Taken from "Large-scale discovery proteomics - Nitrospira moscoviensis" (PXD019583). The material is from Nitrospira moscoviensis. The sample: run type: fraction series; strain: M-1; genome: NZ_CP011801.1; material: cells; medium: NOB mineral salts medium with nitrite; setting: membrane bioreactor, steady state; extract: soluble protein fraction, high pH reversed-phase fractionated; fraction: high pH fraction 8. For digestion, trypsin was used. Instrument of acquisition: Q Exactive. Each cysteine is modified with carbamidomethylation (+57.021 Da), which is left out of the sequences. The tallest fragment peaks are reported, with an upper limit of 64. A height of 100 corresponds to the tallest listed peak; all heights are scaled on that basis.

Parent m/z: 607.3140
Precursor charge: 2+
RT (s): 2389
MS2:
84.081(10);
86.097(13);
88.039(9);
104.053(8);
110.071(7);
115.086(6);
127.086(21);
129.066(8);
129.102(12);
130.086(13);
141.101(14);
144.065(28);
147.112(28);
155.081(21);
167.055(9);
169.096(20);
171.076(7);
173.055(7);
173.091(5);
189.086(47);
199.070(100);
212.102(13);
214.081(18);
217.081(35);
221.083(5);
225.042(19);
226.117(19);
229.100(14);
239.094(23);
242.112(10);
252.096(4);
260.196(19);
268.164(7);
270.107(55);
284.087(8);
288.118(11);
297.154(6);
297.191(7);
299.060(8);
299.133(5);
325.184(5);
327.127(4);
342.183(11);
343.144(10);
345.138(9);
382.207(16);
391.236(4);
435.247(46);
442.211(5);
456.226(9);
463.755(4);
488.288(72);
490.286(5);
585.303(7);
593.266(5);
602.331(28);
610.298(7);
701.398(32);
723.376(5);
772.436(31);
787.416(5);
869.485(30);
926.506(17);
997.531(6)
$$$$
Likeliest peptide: DTAGPAVNPMIK (0.99)
Mods: none
Explained intensity: 81%
Bonds covered: 10 of 11
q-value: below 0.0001
Neutral mass: 1212.613 Da
Order not fixed by the main ion series: D1-T2
Assignments:
mz,ion
147.112,y1
260.196,y2
391.236,y3
488.288,y4
602.331,y5
701.398,y6
772.436,y7
869.485,y8
435.247,y8++
926.506,y9
463.755,y9++
217.081,b2
288.118,b3
345.138,b4
129.102,y1-H2O
130.086,y1-NH3
585.303,y5-NH3
199.070,b2-H2O
270.107,b3-H2O
327.127,b4-H2O
88.039,a1
189.086,a2
127.086,GP-CO internal
129.066,AG internal
141.101,PA-CO internal
155.081,GP internal
169.096,PA internal
173.091,TA internal
212.102,NP internal
226.117,AGP internal
229.100,PM internal
268.164,PAV internal
297.154,AGPA internal
325.184,GPAV internal
342.183,PMI internal
343.144,NPM internal
382.207,PAVN internal
442.211,VNPM internal
456.226,NPMI internal
610.298,PAVNPM internal
84.081,immonium K-NH3
86.097,immonium L/I
104.053,immonium M